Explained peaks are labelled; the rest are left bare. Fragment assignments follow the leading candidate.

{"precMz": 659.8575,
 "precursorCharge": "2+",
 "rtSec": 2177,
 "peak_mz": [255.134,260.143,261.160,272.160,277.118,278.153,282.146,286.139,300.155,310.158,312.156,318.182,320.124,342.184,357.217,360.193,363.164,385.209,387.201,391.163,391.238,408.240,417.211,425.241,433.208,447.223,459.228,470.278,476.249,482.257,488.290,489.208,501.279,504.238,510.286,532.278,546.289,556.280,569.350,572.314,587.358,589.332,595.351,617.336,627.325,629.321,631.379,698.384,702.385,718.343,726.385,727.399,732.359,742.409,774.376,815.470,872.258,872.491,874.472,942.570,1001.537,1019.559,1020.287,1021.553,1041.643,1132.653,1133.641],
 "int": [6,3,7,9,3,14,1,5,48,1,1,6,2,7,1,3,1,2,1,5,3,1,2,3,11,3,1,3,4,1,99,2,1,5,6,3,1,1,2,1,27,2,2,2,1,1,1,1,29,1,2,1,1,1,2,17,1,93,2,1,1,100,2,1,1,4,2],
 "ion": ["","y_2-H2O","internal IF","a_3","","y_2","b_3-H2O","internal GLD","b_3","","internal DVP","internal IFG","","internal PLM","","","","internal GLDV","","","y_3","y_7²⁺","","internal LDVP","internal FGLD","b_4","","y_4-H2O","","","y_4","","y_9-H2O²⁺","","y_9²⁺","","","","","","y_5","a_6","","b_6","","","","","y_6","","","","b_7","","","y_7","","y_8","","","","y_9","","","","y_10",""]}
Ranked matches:
1. DAIFGLDVPLMK: secure
Monoisotopic mass: 1317.7003 Da
Error: +0.1 ppm
Explained intensity: 87%
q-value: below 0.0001
Residues the ladder does not order: D1-A2, M11-K12

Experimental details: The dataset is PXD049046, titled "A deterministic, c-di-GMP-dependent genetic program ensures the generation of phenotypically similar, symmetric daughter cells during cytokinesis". Species of origin: Myxococcus xanthus. Recorded for this sample: material: cells; treatment: biotin 100 µM and cephalexin 35 µg/ml; time: 4 h; medium: 1% CTT liquid medium; extract: streptavidin enrichment of biotinylated proteins, on-bead tryptic digest. Peptides were generated by digestion with trypsin. The mass spectrometer used was Orbitrap Exploris 480, with HCD as the fragmentation method.